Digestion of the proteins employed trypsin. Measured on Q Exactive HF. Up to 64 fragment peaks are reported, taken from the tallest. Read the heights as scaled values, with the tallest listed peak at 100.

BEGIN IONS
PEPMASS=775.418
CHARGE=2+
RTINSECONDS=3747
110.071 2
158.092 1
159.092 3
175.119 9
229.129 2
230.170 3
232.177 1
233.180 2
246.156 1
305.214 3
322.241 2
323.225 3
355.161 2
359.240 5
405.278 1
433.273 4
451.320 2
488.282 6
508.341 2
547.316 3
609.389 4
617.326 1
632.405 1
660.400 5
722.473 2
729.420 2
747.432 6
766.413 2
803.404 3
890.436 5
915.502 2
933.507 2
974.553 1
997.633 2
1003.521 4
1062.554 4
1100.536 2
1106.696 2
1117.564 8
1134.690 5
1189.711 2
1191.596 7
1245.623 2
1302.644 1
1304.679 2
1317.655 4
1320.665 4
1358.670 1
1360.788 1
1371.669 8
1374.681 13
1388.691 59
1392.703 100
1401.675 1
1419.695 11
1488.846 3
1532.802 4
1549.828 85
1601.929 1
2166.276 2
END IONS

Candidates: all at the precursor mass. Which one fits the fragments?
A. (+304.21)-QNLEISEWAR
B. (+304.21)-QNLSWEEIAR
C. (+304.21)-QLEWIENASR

Option B, (+304.21)-QNLSWEEIAR. Ion matches (b and y): 9 for A, 17 for B and 4 for C.

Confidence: 0.99
Fragment assignments: 175.119 -> y1 | 246.156 -> y2 | 359.240 -> y3 | 488.282 -> y4 | 617.326 -> y5 | 803.404 -> y6 | 890.436 -> y7 | 1003.521 -> y8 | 1117.564 -> y9 | 433.273 -> b1 | 547.316 -> b2 | 660.400 -> b3 | 747.432 -> b4 | 933.507 -> b5 | 1062.554 -> b6 | 1191.596 -> b7 | 1304.679 -> b8 | 158.092 -> y1-NH3 | 229.129 -> y2-NH3 | 1100.536 -> y9-NH3 | 729.420 -> b4-H2O | 915.502 -> b5-H2O | 405.278 -> a1 | 632.405 -> a3 | 766.413 -> precursor-H2O^2 | 1549.828 -> precursor | 159.092 -> imm W | 305.214 -> intact tag